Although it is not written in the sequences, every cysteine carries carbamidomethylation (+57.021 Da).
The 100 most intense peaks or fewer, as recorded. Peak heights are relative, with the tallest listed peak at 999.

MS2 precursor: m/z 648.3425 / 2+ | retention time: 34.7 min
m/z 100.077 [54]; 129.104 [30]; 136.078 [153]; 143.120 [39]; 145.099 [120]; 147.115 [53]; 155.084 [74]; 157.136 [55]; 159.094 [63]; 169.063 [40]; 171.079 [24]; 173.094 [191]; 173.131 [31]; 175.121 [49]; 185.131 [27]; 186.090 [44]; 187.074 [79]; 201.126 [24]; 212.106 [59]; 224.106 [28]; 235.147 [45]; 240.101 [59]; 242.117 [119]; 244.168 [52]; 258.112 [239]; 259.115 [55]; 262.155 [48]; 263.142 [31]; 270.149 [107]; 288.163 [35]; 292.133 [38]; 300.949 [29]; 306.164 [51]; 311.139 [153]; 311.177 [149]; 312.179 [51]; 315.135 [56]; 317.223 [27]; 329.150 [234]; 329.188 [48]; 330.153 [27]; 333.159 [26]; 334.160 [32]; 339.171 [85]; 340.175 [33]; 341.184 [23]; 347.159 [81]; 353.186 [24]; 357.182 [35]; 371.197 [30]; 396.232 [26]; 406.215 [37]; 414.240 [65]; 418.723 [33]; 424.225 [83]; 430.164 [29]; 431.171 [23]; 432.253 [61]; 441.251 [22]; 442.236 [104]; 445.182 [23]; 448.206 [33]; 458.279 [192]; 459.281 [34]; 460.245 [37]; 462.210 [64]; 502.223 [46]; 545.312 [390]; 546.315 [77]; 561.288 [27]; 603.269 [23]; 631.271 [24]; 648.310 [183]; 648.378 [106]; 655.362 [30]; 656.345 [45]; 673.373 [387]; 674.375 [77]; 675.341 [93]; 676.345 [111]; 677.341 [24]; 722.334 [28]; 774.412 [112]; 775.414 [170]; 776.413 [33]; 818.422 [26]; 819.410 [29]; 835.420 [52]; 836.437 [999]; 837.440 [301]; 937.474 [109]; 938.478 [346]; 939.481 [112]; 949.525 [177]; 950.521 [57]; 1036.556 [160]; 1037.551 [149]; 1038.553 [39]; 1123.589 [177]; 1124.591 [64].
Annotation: 175.121 [y1]; 262.155 [y2]; 458.279 [y4]; 545.312 [y5]; 673.373 [y6]; 836.437 [y7]; 418.723 [y7^2+]; 949.525 [y8]; 1036.556 [y9]; 1123.589 [y10]; 173.094 [b2]; 347.159 [b4]; 460.245 [b5]; 441.251 [y4-NH3]; 655.362 [y6-H2O]; 656.345 [y6-NH3]; 818.422 [y7-H2O]; 819.410 [y7-NH3]; 155.084 [b2-H2O]; 242.117 [b3-H2O]; 329.150 [b4-H2O]; 442.236 [b5-H2O]; 145.099 [a2]; 432.253 [a5]; 173.131 [int(SI-CO)]; 201.126 [int(SI)]; 292.133 [int(YQ)]; 371.197 [int(SPVS)]; 136.078 [Imm-Y]; 330.153 [b4-H2O isotope]; 459.281 [y4 isotope]; 546.315 [y5 isotope]; 674.375 [y6 isotope]; 837.440 [y7 isotope]; 950.521 [y8 isotope]; 1037.551 [y9 isotope]; 1038.553 [y9 2nd isotope]; 1124.591 [y10 isotope]
First choice: ATSSIYQSPVSR [very strong]
PTMs: none
Elemental formula: C55H90N16O20
Theoretical neutral mass: 1294.6517 Da
Precursor error: +14.4 ppm
Cleavages seen: 9 of 11
Order not fixed by the main ion series: A1-T2, P9-V10
Likely co-fragmented peptide: EGAVYVNDEAVK, 2+, precursor 647.33. Ions: 147.115 [y1]; 187.074 [b2]; 258.112 [b3]; 317.223 [y3]; 357.182 [b4]; 675.341 [y6]; 774.412 [y7]; 937.474 [y8]

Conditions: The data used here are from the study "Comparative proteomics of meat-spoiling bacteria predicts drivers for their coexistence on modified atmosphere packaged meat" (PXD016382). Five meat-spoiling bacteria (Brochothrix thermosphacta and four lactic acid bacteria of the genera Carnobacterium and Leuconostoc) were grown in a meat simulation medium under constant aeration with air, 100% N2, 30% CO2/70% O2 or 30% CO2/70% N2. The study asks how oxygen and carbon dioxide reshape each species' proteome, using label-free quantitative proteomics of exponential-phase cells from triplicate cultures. Digestion was done with trypsin. Fragmentation by HCD; spectra measured on Q Exactive HF-X.